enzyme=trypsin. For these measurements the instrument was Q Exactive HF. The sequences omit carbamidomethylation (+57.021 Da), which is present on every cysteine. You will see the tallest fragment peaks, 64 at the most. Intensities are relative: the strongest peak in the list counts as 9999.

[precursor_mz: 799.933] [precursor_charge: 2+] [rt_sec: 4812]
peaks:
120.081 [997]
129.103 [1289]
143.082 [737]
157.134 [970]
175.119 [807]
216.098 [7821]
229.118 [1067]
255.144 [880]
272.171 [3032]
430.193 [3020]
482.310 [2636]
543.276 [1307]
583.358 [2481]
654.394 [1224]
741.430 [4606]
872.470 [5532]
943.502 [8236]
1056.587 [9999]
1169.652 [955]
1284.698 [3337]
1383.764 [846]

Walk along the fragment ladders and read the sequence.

The precursor is at m/z 799.933, its charge is 2+, and its neutral mass is 1597.851 Da.

y ladder from the C-terminus, baseline water + proton = 19.018:
y1 175.119: +156.101 = R
y2 272.171: +97.052 = P
y4 482.310: +210.139 = a gap consistent with L/I + P
y5 583.358: +101.048 = T
y6 654.394: +71.036 = A
y7 741.430: +87.036 = S
y8 872.470: +131.040 = M
y9 943.502: +71.032 = A
y10 1056.587: +113.085 = L/I
y12 1284.698: +228.111 = a gap consistent with D + L/I, or E + V, or M + P
y13 1383.764: +99.066 = V
From the final y ion to the whole peptide (MH+): 215.09 = a gap consistent with N + T, or Q + S

With a proton (1.007) as the starting point, the b ladder from the N-terminus reads:
b2 216.098: +215.091 = a gap consistent with N + T, or Q + S
b4 430.193: +214.095 = a gap consistent with D + V
b5 543.276: +113.083 = L/I

Between the cleavages of b 430.193 and y 1284.698, by the precursor mass: 115.03 = D

These steps get as far as [215.091]VDLLAMSAT[210.139]PR, leaving the gaps open. L is written for L/I.

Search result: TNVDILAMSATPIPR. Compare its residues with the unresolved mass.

TN accounts for the 215.091 gap (calc. 215.091).
PI accounts for the 210.139 gap (calc. 210.137).
Its calculated mass is 1597.850 Da, and the precursor gives 1597.851.

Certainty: 99%
What each peak is: 175.119 is y1; 216.098 is b2; 229.118 is internal DI; 255.144 is y2-NH3; 272.171 is y2; 430.193 is b4; 482.310 is y4; 543.276 is b5; 583.358 is y5; 654.394 is y6; 741.430 is y7; 872.470 is y8; 943.502 is y9; 1056.587 is y10; 1284.698 is y12; 1383.764 is y13